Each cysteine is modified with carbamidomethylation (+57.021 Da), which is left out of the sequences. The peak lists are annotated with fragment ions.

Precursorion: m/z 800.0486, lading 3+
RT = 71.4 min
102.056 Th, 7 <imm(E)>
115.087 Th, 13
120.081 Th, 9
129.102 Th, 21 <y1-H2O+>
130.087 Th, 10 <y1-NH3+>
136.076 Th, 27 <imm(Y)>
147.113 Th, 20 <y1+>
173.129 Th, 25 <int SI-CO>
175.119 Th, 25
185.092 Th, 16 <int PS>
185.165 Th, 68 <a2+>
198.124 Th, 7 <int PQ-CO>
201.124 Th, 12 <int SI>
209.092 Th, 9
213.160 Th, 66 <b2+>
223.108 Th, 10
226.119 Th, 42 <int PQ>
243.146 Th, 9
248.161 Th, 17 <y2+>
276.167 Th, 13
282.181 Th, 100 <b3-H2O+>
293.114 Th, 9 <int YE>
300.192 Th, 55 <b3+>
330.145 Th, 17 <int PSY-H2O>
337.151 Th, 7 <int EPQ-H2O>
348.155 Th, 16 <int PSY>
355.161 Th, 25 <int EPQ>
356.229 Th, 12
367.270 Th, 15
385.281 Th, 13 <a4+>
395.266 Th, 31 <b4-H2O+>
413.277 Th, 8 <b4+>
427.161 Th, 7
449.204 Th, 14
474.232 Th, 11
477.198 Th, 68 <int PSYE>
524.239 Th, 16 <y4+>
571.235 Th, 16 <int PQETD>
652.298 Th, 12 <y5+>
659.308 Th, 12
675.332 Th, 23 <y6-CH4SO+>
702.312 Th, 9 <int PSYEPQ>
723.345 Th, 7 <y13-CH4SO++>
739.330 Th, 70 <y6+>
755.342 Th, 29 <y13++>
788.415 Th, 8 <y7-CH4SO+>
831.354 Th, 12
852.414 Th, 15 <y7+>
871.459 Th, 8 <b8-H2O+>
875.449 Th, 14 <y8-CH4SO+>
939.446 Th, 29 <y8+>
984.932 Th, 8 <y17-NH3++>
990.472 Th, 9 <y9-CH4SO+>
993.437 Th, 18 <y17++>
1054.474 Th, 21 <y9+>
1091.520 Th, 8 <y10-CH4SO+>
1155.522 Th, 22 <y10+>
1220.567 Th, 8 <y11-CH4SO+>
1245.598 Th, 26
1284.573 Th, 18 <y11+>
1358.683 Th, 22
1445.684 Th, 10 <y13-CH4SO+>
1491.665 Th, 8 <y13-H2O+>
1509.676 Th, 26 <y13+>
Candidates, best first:
#1 LVSIPSYEPQETDSLSQM(ox)ETK [secure, 99%]
Formula: C102H164N24O40S
Precursor error: -0.7 ppm
Species: Homo sapiens
Precursor neutral mass: 2397.124 Da
Order not shown by the fragments: L1-V2, P5-E8, P9-Q10, M18-E19

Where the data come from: Sample organism: Homo sapiens. Sample conditions: material: saliva; clinical group: healthy; fraction: 3. Fragment ions were generated by HCD.